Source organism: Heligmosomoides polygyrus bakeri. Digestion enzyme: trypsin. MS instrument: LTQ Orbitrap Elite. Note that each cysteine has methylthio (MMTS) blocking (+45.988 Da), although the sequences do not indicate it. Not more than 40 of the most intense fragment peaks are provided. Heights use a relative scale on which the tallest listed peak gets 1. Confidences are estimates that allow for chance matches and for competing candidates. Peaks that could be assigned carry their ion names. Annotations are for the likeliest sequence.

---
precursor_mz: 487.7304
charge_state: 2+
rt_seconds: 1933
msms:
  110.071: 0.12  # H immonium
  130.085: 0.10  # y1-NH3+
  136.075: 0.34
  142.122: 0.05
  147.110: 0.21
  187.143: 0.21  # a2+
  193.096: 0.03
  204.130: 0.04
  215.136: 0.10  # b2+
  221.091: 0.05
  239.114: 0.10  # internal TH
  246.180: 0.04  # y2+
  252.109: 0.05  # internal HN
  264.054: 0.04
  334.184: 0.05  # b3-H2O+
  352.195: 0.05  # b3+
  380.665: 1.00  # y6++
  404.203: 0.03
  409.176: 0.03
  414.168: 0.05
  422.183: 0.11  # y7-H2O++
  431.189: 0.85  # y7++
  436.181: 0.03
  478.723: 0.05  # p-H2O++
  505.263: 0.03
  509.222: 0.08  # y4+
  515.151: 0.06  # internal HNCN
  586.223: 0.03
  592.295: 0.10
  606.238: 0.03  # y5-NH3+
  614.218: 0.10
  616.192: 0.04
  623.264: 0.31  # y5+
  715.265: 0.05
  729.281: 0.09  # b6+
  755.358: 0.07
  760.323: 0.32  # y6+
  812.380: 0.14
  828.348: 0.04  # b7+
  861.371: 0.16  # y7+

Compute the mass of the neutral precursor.
The calculation (m/z − 1.00728) × 2 returns 973.446 Da.

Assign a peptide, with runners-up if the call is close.
* ITHNCNVK, probability 99%

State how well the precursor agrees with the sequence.
The expected m/z is 487.7310, making the error -1.1 ppm.

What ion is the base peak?
m/z: 380.665 | Ion: y6++ | Description: the last 6 residues (HNCNVK), charge 2+

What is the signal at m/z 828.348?
The peak at m/z 828.348 is the ion b7+, which here means the first 7 residues (ITHNCNV), charge 1+.

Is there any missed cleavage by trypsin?
Missed cleavages: none.